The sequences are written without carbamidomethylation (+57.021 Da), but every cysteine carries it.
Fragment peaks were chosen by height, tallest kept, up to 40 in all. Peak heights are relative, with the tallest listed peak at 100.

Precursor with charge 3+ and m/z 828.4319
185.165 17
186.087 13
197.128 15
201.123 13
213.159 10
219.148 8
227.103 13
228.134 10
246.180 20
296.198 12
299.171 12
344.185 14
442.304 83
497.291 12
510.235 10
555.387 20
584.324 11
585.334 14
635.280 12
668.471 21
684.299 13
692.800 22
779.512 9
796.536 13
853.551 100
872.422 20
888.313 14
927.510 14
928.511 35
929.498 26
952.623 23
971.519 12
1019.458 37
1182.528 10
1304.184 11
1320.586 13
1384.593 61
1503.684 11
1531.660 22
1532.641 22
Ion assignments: 853.551 [y8], 442.304 [y4], 1384.593 [b11], 1019.458 [b8], 952.623 [y9], 1531.660 [b12], 692.800 [b11++], 668.471 [y6], 555.387 [y5], 246.180 [y2], 872.422 [b7], 185.165 [a2], 197.128 [internal PV], 796.536 [y7], 186.087 [internal GQ], 1320.586 [b11-CH4SO], 635.280 [b10++], 299.171 [internal GQI], 497.291 [b4], 296.198 [internal PVV], 1182.528 [b9], 213.159 [b2], 510.235 [b8++], 779.512 [y7-NH3]
Suggested sequence: LVFHPDYM[+15.9949]YSDFVGQILPVVK
Probability: 0.99
PTMs: oxidation on M8; Matched intensity: 71%; Bond coverage: 14 of 20; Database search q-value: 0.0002; Observed mass: 2482.274 Da

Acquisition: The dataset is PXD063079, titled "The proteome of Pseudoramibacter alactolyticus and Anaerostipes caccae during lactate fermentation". The study's record names Anaerostipes caccae and Pseudoramibacter alactolyticus. Sample details: material: cells; time: mid-exponential phase. Digest: trypsin. The spectra come from Q Exactive, and fragmentation was by HCD.